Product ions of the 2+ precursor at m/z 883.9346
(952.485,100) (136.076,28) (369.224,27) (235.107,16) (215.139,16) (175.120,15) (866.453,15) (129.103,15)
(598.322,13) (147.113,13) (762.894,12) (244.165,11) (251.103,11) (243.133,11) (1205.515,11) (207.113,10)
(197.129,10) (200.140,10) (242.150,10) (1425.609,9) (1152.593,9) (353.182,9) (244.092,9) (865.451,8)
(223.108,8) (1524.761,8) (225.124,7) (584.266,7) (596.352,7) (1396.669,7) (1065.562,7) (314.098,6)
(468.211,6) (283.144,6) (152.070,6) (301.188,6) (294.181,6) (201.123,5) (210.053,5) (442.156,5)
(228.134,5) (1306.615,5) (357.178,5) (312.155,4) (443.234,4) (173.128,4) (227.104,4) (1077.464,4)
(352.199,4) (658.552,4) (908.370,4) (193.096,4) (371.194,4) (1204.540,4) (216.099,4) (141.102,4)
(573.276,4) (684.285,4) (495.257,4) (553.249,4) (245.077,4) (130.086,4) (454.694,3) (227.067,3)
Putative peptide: ELQDESIPGSDNIPPR
P(correct): 99%
Mods: none
Elemental formula: C74H119N21O29
Theoretical neutral mass: 1765.8483 Da
Precursor error: +3.6 ppm
Explained intensity: 41%
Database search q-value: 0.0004
From protein: Spectrin beta chain (unc-70, E0AHA7)
Species: Caenorhabditis elegans
Neutral mass: 1765.855 Da
Residues whose order the peaks leave open: E1-L2, D4-E5, P8-D11, N12-I13
Fragment matches:
175.120,y1
369.224,y3
596.352,y5
952.485,y9
1065.562,y10
1152.593,y11
1396.669,y13
243.133,b2
371.194,b3
352.199,y3-NH3
225.124,b2-H2O
353.182,b3-H2O
468.211,b4-H2O
684.285,b6-H2O
215.139,a2
357.178,internal LQD
584.266,internal PGSDNI

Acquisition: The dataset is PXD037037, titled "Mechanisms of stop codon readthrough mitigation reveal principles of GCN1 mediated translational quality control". The study covers Caenorhabditis elegans and Homo sapiens. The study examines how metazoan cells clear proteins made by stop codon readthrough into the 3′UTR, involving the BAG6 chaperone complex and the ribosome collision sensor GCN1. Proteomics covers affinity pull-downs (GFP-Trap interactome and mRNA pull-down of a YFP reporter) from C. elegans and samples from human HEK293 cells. The digesting enzyme was trypsin. Tandem mass spectra were obtained on Q Exactive HF by means of HCD fragmentation.